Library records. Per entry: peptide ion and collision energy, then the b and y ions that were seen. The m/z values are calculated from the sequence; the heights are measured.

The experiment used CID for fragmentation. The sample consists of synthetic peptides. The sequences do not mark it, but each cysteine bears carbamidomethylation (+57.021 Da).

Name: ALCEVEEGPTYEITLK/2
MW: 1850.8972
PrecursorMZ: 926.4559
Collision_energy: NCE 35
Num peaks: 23
345.159 3 b3
361.245 8 y3
474.329 12 y4
573.270 14 b5
603.371 15 y5
702.313 15 b6
766.435 6 y6
831.355 46 b7
834.395 24 y14^2
867.482 1 y7
888.377 37 b8
890.937 2 y15^2
964.535 61 y8
1021.556 100 y9
1086.477 3 b10
1150.599 37 y10
1249.541 8 b11
1279.642 52 y11
1378.710 19 y12
1491.667 12 b13
1507.753 4 y13
1592.715 3 b14
1705.799 4 b15

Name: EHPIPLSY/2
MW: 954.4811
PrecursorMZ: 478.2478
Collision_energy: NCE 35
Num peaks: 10
182.081 79 y1
267.109 18 b2
269.113 91 y2
364.162 5 b3
382.197 4 y3
387.711 23 b7^2
574.298 3 b5
687.382 99 b6
689.387 6 y6
774.414 100 b7

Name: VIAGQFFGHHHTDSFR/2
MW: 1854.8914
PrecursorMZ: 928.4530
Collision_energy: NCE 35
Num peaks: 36
322.187 2 y2
409.219 72 y3
469.277 3 b5
479.251 1 b9^2
518.739 2 y8^2
524.246 12 y4
547.250 6 y9^2
616.345 4 b6
620.784 3 y10^2
625.294 41 y5
666.833 2 b12^2
694.318 16 y11^2
724.347 2 b13^2
758.347 8 y12^2
762.353 81 y6
763.414 41 b7
767.863 2 b14^2
786.858 39 y13^2
820.435 6 b8
822.377 98 y14^2
841.397 5 b15^2
878.919 21 y15^2
899.412 100 y7
957.494 33 b9
1036.471 29 y8
1093.492 61 y9
1094.553 76 b10
1231.612 33 b11
1240.561 34 y10
1332.660 9 b12
1387.629 19 y11
1447.687 62 b13
1515.688 3 y12
1572.709 2 y13
1643.746 3 y14
1681.787 8 b15

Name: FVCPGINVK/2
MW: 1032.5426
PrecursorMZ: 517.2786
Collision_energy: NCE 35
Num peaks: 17
246.181 2 y2
247.144 21 b2
314.195 2 y6^2
360.224 7 y3
394.210 100 y7^2
407.175 45 b3
443.744 5 y8^2
473.308 3 y4
504.228 2 b4
530.330 4 y5
561.249 1 b5
627.382 71 y6
674.333 5 b6
787.413 96 y7
788.376 34 b7
886.482 2 y8
887.444 3 b8

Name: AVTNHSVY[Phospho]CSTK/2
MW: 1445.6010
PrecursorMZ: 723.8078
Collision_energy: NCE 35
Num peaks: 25
248.160 4 y2
272.160 2 b3
335.193 6 y3
386.203 3 b4
462.680 1 y7^2
495.223 32 y4
523.262 27 b5
531.210 31 y8^2
588.231 27 y9^2
600.231 3 b10^2
610.294 18 b6
638.755 90 y10^2
650.755 6 b11^2
688.289 22 y11^2
709.363 18 b7
738.253 32 y5
837.321 27 y6
924.353 100 y7
952.392 13 b8
1061.412 34 y8
1112.423 11 b9
1175.455 7 y9
1199.455 3 b10
1276.503 3 y10
1300.503 9 b11